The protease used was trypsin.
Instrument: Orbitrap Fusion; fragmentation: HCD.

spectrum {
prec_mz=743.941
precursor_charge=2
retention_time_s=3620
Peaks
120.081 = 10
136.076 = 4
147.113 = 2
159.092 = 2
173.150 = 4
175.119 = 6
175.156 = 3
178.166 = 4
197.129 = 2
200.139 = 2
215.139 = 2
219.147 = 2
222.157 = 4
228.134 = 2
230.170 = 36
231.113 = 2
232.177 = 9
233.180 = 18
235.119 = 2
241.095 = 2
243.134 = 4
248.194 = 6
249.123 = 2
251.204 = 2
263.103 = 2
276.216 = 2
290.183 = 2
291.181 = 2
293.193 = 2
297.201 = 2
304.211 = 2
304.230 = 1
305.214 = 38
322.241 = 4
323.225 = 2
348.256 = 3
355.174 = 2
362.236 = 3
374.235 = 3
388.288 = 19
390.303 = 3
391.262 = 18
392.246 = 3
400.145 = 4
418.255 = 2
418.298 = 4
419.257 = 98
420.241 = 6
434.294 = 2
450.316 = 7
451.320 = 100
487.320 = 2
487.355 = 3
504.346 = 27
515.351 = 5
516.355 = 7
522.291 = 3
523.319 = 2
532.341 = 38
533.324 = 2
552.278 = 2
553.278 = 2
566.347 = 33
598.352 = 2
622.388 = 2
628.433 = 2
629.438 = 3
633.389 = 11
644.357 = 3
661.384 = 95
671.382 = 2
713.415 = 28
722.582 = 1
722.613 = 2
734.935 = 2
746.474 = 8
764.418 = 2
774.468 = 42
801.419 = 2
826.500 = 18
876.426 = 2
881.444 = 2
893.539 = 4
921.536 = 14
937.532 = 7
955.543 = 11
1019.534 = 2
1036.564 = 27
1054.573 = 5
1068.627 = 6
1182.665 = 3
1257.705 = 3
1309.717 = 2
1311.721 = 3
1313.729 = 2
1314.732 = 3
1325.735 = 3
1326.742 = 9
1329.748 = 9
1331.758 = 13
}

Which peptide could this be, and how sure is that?
  (tmtpro)-NIELFDK(tmtpro) [0.99]

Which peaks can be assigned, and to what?
y1 451.320
y2 566.347
y3 713.415
y4 826.500
y5 955.543
y6 1068.627
b1 419.257
b2 532.341
b3 661.384
b4 774.468
b5 921.536
b6 1036.564
y1-17 434.294
y5-18 937.532
b3-17 644.357
b6-17 1019.534
a1 391.262
a2 504.346
a3 633.389
a4 746.474
a5 893.539
prec-18^2 734.935
internal IE-28 215.139
internal IE 243.134
internal FD 263.103
imm(F) 120.081
intact tag 305.214

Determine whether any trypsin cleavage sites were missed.
Zero missed sites.

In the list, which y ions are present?
y1, y2, y3, y4, y5 and y6.